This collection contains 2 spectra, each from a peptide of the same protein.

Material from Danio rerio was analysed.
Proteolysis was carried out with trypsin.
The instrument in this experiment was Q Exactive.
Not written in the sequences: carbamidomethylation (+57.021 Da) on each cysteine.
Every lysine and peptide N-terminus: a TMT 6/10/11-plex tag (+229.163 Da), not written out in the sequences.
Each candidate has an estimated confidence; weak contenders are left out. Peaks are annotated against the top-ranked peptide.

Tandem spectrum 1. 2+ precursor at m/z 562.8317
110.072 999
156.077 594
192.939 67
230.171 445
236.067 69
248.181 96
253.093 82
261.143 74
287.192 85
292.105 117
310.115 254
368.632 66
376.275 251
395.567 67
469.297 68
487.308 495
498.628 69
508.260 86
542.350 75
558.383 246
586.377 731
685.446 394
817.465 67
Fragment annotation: y1 156.08 | b1 287.19 | b3 487.31 | b4 586.38 | b5 685.45 | y2-NH3 253.09 | y3-NH3 310.12 | b3-H2O 469.30 | a4 558.38 | imm H 110.07 | tag ion 230.17
Candidates, best first:
* GVTVVIGNH, high

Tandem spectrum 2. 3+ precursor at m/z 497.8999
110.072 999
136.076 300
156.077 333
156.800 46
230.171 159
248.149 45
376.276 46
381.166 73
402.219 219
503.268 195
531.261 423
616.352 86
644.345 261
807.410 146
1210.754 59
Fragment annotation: y1 156.08 | b2 402.22 | b3 531.26 | b4 644.35 | b5 807.41 | a3 503.27 | a4 616.35 | imm H 110.07 | imm Y 136.08 | tag ion 230.17
Candidates, best first:
* GDEIYHFNMH, high

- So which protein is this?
  Hemopexin (hpx, Q6PHG2).

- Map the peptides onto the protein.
  GDEIYHFNMH (176-185), GVTVVIGNH (408-416).

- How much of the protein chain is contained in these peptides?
  The covered part amounts to 19 of 447 residues (4%).